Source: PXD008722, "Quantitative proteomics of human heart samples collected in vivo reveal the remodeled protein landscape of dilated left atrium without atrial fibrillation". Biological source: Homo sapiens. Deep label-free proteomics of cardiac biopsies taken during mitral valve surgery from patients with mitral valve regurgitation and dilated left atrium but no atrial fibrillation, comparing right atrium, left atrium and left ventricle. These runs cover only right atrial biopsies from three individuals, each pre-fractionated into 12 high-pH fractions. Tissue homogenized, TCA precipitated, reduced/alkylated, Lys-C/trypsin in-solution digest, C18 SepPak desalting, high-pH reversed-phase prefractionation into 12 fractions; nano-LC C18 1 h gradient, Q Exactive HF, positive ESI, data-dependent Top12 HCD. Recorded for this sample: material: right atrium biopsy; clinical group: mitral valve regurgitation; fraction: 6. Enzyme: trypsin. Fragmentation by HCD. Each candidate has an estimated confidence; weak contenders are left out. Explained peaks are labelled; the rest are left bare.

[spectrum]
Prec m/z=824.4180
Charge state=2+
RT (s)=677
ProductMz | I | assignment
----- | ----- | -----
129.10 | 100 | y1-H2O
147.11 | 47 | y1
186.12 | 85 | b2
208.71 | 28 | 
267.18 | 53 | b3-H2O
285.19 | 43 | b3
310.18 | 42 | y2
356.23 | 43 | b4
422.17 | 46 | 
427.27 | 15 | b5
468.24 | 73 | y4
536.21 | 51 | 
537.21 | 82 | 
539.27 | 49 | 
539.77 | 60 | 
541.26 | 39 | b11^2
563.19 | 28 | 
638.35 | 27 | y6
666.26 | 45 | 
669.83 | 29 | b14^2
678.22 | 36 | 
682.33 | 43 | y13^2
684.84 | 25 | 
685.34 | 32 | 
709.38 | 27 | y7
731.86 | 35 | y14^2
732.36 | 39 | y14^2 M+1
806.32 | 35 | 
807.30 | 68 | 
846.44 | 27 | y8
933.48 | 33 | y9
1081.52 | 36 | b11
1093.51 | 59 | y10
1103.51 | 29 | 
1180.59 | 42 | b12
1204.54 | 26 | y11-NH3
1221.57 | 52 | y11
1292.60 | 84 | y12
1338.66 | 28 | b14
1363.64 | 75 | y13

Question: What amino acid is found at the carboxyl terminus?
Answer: That is lysine (K).

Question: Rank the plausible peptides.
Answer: GKVAAQC(+57.02)SHAAVSAYK
Reliability: 0.99

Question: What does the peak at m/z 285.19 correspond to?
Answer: m/z 285.19 is identified as b3, representing the first 3 residues (GKV), charge 1+.

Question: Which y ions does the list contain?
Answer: y1, y2, y4, y6, y7, y8, y9, y10, y11, y12, y13 and y14.

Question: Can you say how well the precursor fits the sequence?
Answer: The m/z should be 824.4172 in theory, so the error is +1.0 ppm.

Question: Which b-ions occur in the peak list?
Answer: b2, b3, b4, b5, b11, b12 and b14.